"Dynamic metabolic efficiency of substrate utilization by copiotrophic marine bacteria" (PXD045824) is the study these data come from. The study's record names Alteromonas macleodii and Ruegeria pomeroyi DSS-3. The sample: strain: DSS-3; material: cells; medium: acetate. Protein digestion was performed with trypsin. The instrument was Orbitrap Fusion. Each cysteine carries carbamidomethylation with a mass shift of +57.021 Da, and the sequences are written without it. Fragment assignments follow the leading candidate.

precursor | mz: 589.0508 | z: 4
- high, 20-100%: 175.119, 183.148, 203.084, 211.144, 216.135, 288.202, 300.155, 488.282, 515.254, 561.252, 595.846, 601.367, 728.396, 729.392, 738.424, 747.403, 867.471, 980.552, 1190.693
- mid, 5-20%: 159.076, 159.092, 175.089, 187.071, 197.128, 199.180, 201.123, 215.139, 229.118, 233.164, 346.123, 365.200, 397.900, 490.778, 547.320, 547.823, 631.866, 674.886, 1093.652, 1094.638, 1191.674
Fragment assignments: 175.119: y1 +R; 288.202: y2 +L; 488.282: y4 +AE; 601.367: y5 +L; 738.424: y6 +H; 867.471: y7 +E; 980.552: y8 +I; 490.778: y8++; 1093.652: y9 +L; 547.320: y9++; 1190.693: y10 +P; 595.846: y10++; 674.886: y12++ +SA; 216.135: b2 +SK; 159.092: b3++ +T; 561.252: b5 +DE; 300.155: b3-NH3; 159.076: internal SA; 183.148: internal PL-CO; 201.123: internal ID-CO; 211.144: internal PL; 229.118: internal ID; 346.123: internal TDE; 547.823: y9++ isotope
Top candidate: SKTDEIDDTSAPLIEHLAELR
Est. probability: 0.99
Calculated monoisotopic mass: 2352.1809 Da
Mass error: -2.9 ppm
Intensity explained: 68%
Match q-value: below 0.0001